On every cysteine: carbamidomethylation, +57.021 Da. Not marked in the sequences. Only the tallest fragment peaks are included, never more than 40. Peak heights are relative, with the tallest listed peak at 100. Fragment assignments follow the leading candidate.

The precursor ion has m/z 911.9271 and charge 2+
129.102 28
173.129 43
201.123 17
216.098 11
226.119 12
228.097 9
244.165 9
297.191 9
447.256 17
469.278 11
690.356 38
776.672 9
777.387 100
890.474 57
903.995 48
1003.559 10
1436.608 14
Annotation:
m/z 777.387: y6
m/z 890.474: y7 +L
m/z 129.102: y1-H2O
Proposed peptides:
  MEMEQVNALCEELVK, probability 60%
Precursor neutral mass: 1821.840 Da

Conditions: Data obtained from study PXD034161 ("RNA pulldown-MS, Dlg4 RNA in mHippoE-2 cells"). The biological material was derived from Mus musculus. Sample conditions: strain: mHippoE-2; material: hippocampal cell line lysate; extract: RNA pulldown, streptavidin-agarose, biotin elution. For digestion, trypsin was used. Run on Q Exactive HF.